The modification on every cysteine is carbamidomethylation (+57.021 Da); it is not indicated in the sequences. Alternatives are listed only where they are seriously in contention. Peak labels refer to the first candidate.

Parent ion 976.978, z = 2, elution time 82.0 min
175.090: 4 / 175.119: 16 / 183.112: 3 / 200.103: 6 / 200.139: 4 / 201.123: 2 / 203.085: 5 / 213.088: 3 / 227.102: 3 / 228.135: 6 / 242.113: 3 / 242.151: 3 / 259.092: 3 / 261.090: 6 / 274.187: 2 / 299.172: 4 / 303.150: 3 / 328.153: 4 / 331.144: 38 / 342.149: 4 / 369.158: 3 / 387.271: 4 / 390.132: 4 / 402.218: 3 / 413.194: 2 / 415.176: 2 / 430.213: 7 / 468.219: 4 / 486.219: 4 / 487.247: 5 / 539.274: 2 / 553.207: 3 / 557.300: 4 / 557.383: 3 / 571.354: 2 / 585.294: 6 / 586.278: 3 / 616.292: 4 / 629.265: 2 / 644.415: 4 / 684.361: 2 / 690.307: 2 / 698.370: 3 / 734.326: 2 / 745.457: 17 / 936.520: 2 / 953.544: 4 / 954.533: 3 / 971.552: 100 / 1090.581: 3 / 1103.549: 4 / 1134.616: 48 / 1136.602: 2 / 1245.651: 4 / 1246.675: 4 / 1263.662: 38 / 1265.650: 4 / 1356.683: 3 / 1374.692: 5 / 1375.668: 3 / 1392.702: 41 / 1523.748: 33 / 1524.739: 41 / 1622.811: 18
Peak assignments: 971.552 y9+; 1134.616 y10+; 1392.702 y12+; 1524.739 y13+ iso1; 1263.662 y11+; 331.144 b3+; 1523.748 y13+; 1622.811 y14+; 745.457 y7+; 175.119 y1+; 430.213 b4+; 261.090 int ME; 228.135 int QV; 200.103 int AQ; 203.085 b2+; 1374.692 y12-H2O+; 390.132 int MEE; 299.172 int AQV; 387.271 y3+; 328.153 int PET; 200.139 int QV-CO; 953.544 y9-H2O+; 1245.651 y11-H2O+; 644.415 y6+; 486.219 int PETSA; 175.090 a2+; 227.102 int PE; 402.218 a4+; 1375.668 y12-NH3+; 557.383 y5+; 259.092 int EE; 954.533 y9-NH3+; 303.150 a3+; 274.187 y2+
Assignment: MAQVMEEYPETSAVLVR (99%)
Modified residues: none | Chemical formula: C84H137N21O28S2 | Calculated mass: 1951.9383 Da | Intensity explained: 84% | Residues whose order the peaks leave open: M1-A2, P9-E10, A13-V14

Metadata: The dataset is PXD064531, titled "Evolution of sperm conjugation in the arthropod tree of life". The sample: organism: Cuerna striata; material: spermatostyles (pooled from several males); extract: SDS-PAGE gel slice, in-gel tryptic digest; fraction: gel slice 4. Proteolysis: trypsin. Mass spectrometer: Orbitrap Fusion Lumos.